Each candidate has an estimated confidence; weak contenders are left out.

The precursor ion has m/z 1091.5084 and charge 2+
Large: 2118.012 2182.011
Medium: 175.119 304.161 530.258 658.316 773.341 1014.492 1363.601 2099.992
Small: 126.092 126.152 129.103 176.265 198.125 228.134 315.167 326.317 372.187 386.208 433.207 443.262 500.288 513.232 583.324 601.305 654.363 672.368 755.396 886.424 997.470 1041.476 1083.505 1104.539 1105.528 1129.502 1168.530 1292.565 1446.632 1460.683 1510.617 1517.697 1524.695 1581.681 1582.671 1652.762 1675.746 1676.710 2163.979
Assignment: KSGK(ac)GTAM(ox)AYDQIDGAPEER, leaning / (ac)-KSGKGTAM(ox)AYDQIDGAPEER, doubtful
These differ only in where the modification sits.
Protein match: Elongation factor Tu (tuf, P33166); Location: 39-58; Precursor neutral mass: 2181.002 Da
Ion assignments under the best match: 126.092 = imm. K(ac)-NH3, 175.119 = y1+, 198.125 = b2-H2O+, 304.161 = y2+, 315.167 = internal SGK(ac), 372.187 = internal SGK(ac)G, 433.207 = y3+, 443.262 = b4+, 500.288 = b5+, 513.232 = y4-NH3+, 530.258 = y4+, 583.324 = b6-H2O+, 601.305 = y5+, 654.363 = b7-H2O+, 658.316 = y6+, 672.368 = b7+, 773.341 = y7+, 886.424 = y8+, 997.470 = y9-NH3+, 1014.492 = y9+, 1104.539 = b11-CH4SO+, 1129.502 = y10+, 1168.530 = b11+, 1292.565 = y11+, 1363.601 = y12+, 1517.697 = y14-CH4SO+, 1524.695 = b14+, 1581.681 = y14+, 1582.671 = y14+ iso1, 1652.762 = b16+, 1675.746 = y16-CH4SO+, 2182.011 = parent+

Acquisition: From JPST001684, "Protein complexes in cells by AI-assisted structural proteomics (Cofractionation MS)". The sample material stems from Bacillus subtilis subsp. subtilis str. 168. Sample details: strain: 168. Enzyme: trypsin. Spectra were acquired on Q Exactive.